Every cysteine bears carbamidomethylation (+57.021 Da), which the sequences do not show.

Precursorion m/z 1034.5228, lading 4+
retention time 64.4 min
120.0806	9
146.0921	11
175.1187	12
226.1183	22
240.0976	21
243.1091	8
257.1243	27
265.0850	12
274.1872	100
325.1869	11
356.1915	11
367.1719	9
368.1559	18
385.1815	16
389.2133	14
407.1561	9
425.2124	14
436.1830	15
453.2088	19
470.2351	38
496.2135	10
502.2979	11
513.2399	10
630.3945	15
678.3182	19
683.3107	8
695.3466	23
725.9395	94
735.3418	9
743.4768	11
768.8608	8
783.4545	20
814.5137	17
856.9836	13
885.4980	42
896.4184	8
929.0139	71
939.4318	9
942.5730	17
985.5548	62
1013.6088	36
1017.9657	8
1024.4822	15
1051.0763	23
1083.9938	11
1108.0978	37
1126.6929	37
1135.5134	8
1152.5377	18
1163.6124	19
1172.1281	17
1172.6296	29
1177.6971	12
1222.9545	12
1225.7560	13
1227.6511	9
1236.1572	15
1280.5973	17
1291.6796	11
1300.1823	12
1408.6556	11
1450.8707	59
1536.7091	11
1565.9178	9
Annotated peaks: 175.1187 -> y1 +R | 274.1872 -> y2 +V | 389.2133 -> y3 +D | 502.2979 -> y4 +I | 630.3945 -> y5 +K | 743.4768 -> y6 +L | 814.5137 -> y7 +A | 942.5730 -> y8 +Q | 1013.6088 -> y9 +A | 1126.6929 -> y10 +L | 1225.7560 -> y11 +V | 1450.8707 -> y13 +PQ | 725.9395 -> y13²⁺ | 783.4545 -> y14²⁺ +D | 856.9836 -> y15²⁺ +F | 885.4980 -> y16²⁺ +G | 929.0139 -> y17²⁺ +S | 985.5548 -> y18²⁺ +L | 1051.0763 -> y19²⁺ +M | 1108.0978 -> y20²⁺ +N | 1172.1281 -> y21²⁺ +Q | 1236.1572 -> y22²⁺ +Q | 1300.1823 -> y23²⁺ +Q | 356.1915 -> b4 | 470.2351 -> b5 +N | 695.3466 -> b7 +PQ | 896.4184 -> b10 +GGS | 1024.4822 -> b11 +Q | 1152.5377 -> b12 +Q | 1280.5973 -> b13 +Q | 1408.6556 -> b14 +Q | 1536.7091 -> b15 +Q | 1163.6124 -> y21-NH3²⁺ | 1227.6511 -> y22-NH3²⁺ | 1291.6796 -> y23-NH3²⁺ | 453.2088 -> b5-NH3 | 678.3182 -> b7-NH3 | 735.3418 -> b8-NH3 | 1135.5134 -> b12-NH3 | 226.1183 -> int. PQ | 243.1091 -> int. QN | 257.1243 -> int. QQ | 325.1869 -> int. PQV | 385.1815 -> int. QQQ | 407.1561 -> int. SGFD | 513.2399 -> int. QQQQ | 120.0806 -> imm. F | 1172.6296 -> y21²⁺ isotope
Call: LAGNNPQGGSQQQQQQQQNMLSGFDPQVLAQALKIDVR
Probability correct: 0.99
Alternatives: nothing close
Modified residues: none | Chemical formula: C174H284N56O59S | Calculated monoisotopic mass: 4134.0665 Da | Error: -1.1 ppm | Intensity explained: 86% | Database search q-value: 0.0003 | Order taken from the database: L1-N4, P6-Q7, G8-S10, P26-Q27

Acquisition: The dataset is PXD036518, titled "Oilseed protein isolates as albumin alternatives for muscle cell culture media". Conditions of this sample: organism: Brassica napus; material: rapeseed protein isolate; extract: alkaline extraction, acid precipitation, soluble at pH 7.2, ultrafiltration 3 kDa. Digestion: trypsin. The instrument was Orbitrap Exploris 480, and the fragmentation method was HCD.